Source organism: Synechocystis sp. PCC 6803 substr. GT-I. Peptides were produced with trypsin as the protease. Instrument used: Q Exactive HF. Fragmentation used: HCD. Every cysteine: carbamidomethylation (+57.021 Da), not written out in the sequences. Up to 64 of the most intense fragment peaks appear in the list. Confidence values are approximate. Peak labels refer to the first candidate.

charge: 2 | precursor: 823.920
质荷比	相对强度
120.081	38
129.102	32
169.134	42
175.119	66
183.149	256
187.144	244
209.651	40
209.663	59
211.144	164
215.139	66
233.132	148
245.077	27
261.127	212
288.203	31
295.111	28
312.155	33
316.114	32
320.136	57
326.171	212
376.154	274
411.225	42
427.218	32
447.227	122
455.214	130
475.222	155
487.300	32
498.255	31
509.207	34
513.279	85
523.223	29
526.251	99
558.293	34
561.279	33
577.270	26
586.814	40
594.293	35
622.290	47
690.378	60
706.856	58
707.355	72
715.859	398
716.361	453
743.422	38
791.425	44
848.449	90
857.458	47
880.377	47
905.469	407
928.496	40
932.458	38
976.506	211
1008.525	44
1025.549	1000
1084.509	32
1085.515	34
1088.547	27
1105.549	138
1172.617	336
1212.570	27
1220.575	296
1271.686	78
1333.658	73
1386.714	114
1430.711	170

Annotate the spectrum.
1025.55,y_9
1172.62,y_10
376.15,b_3
261.13,b_2
475.22,b_4
233.13,a_2
447.23,a_4
1386.71,y_12
513.28,y_9(2+)
1271.69,y_11
175.12,y_1
622.29,b_5
857.46,y_7
1008.53,y_9-NH3
411.23,b_4-CH4SO
586.81,y_10(2+)
928.50,y_8
743.42,y_6
120.08,imm(F)
594.29,a_5
558.29,b_5-CH4SO
312.16,b_3-CH4SO
487.30,y_4
288.20,y_2

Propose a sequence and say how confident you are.
1. M(ox)LDVFPANQQAQIR (prob. 0.99)

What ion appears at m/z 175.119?
The m/z 175.119 peak is y_1, meaning the last residue (R), charge 1+.